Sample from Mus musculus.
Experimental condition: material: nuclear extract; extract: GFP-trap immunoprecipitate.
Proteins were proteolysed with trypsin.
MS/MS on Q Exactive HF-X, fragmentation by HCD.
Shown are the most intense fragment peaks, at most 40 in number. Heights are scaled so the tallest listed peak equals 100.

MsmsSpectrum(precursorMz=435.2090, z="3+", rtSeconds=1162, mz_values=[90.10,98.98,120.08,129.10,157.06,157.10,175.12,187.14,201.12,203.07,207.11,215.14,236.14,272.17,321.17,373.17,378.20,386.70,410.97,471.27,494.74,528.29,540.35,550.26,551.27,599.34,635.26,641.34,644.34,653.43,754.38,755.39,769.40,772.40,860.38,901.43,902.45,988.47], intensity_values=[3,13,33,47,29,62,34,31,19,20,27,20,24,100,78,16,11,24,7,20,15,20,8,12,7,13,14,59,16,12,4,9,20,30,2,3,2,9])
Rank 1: SDISEPDREQK
Confidence: 90%
Lower-ranked matches: n/a
Modified residues: none
Chemical formula: C52H86N16O23
Matched intensity: 18%
Backbone bonds with an ion: 4 of 10
Protein's organism: Mus musculus
Order taken from the database: S1-D2, P6-K11
Ion assignments: 772.40 = y6; 386.70 = y6++; 901.43 = y7; 988.47 = y8; 494.74 = y8++; 551.27 = y9++; 203.07 = b2; 129.10 = y1-H2O; 754.38 = y6-H2O